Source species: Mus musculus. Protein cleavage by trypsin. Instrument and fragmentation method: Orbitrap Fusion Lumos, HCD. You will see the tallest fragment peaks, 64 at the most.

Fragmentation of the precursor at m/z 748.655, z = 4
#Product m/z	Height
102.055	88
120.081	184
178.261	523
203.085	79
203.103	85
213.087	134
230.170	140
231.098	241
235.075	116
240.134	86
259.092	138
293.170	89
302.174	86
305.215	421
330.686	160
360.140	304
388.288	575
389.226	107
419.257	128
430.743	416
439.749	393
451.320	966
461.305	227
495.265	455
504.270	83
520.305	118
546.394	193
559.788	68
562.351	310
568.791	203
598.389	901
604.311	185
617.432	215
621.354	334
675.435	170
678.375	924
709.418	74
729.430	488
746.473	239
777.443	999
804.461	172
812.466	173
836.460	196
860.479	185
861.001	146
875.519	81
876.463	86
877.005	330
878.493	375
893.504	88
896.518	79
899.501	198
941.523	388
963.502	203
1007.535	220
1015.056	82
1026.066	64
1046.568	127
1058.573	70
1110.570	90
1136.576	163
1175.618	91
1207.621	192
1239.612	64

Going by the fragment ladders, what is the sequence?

The neutral mass is 2990.591 Da for the 4+ precursor at m/z 748.655.

In the y series, reading runs from the C-terminus and begins at water plus a proton (19.018):
y1 451.320: +432.302 = K(+304.21)
y2 598.389: +147.069 = F
y3 729.430: +131.041 = M
y4 876.463: +147.033 = M(+15.99)
y5 963.502: +87.039 = S
y6 1110.570: +147.068 = F
y7 1239.612: +129.042 = E
Subtract the last y ion from the whole peptide (MH+): 1751.99 = unidentified residues

For the b series, read from the N-terminus and start from a proton (1.007):
b1 419.257: +418.250 = N with the terminal +304.21
b2 520.305: +101.048 = T
b3 621.354: +101.049 = T
b4 678.375: +57.021 = G
b5 777.443: +99.068 = V
b6 878.493: +101.050 = T
b7 1007.535: +129.042 = E
b8 1136.576: +129.041 = E
b9 1207.621: +71.045 = A

Joining the ladders at b 1207.621 and y 1239.612: 545.37 = possibly K(+304.21) + L/I (order not shown)

Result: [+304.2071]-NTTGVTEEA[545.37]EFSM[+15.9949]MFK[+304.2071], incomplete where a mass is shown.

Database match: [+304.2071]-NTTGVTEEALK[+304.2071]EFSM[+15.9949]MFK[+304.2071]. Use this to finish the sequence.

Gap 545.37 -> LK[+304.2071] (545.386)
Peptide mass: 2990.591 Da (calculated).

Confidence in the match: 95%
Peak assignments: 102.055 is E immonium, 120.081 is F immonium, 203.103 is TT internal, 213.087 is TE-H2O internal, 231.098 is TE internal, 235.075 is SM[+15.9949] internal, 259.092 is EE internal, 305.215 is tag ion, 360.140 is TEE internal, 419.257 is b1, 451.320 is y1, 520.305 is b2, 546.394 is LK[+304.2071] internal, 562.351 is K[+304.2071]E internal, 598.389 is y2, 617.432 is ALK[+304.2071] internal, 621.354 is b3, 675.435 is LK[+304.2071]E internal, 678.375 is b4, 709.418 is K[+304.2071]EF internal, 729.430 is y3, 746.473 is EALK[+304.2071] internal, 777.443 is b5, 804.461 is y8-CH4SO^2, 812.466 is y4-CH4SO, 836.460 is y8^2, 860.479 is b6-H2O, 876.463 is y4, 877.005 is b11^2, 878.493 is b6, 899.501 is y5-CH4SO, 941.523 is b12^2, 963.502 is y5, 1007.535 is b7, 1015.056 is b13^2, 1046.568 is y6-CH4SO, 1058.573 is b14^2, 1110.570 is y6, 1136.576 is b8, 1175.618 is y7-CH4SO, 1207.621 is b9, 1239.612 is y7